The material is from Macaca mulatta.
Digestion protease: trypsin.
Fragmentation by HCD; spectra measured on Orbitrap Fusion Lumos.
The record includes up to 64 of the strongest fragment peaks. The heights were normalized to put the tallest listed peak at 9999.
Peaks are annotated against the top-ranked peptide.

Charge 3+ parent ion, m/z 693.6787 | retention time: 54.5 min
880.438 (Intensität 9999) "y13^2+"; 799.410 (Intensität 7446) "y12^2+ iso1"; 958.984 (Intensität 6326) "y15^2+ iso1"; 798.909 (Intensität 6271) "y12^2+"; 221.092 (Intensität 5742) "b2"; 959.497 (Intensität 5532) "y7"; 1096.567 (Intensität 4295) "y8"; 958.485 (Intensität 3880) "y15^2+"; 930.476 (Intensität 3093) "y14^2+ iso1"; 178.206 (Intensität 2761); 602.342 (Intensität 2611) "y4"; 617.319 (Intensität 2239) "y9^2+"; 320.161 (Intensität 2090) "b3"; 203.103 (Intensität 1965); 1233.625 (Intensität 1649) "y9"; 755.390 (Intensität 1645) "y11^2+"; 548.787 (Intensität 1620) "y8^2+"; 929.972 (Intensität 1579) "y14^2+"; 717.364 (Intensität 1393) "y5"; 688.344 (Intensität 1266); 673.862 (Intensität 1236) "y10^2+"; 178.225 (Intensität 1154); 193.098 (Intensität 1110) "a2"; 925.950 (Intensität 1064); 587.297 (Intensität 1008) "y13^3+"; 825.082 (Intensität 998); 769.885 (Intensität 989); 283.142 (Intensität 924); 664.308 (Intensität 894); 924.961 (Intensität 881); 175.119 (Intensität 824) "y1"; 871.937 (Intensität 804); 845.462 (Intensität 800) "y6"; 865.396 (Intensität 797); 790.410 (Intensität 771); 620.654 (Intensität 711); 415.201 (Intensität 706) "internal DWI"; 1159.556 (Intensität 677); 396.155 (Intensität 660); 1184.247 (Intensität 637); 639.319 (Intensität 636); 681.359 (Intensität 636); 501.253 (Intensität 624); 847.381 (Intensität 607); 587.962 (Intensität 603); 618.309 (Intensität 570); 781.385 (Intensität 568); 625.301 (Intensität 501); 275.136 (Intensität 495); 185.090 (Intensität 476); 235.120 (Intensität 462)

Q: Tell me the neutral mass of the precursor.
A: 2078.014 Da = 3 × (m/z − 1.00728).

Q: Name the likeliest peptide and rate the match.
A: YGVYSYIHHNKDWIQR
Conf.: almost certain
Not ruled out: none found